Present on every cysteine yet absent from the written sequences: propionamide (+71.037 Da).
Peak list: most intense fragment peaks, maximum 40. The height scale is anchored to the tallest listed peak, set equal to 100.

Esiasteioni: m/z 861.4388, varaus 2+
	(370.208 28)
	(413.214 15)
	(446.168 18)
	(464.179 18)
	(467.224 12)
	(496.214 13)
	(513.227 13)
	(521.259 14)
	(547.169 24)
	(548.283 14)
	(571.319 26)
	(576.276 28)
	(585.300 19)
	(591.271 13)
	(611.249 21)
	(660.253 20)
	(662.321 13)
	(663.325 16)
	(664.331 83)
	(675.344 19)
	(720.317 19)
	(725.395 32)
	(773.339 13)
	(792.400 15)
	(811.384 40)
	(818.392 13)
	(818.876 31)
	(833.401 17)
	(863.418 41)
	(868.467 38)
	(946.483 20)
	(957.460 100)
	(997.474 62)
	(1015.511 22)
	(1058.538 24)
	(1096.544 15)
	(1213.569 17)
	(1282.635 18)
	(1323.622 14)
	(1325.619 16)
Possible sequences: {"IQQAGQVWFPDSAFK": "90%"}
Mods: none | Formula: C81H116N20O22 | Share of listed intensity explained: 25% | Backbone bonds with an ion: 4 of 14 | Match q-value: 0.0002 | Species: Homo sapiens | Measured neutral mass: 1720.863 Da
What each peak is: b3 370.208, y6 664.331, b7 725.395, y8 997.474, b9 1058.538, y9 1096.544

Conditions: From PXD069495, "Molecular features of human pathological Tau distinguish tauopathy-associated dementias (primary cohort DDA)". The sample comes from Homo sapiens. The digesting enzyme was trypsin. Spectrometer: timsTOF Pro.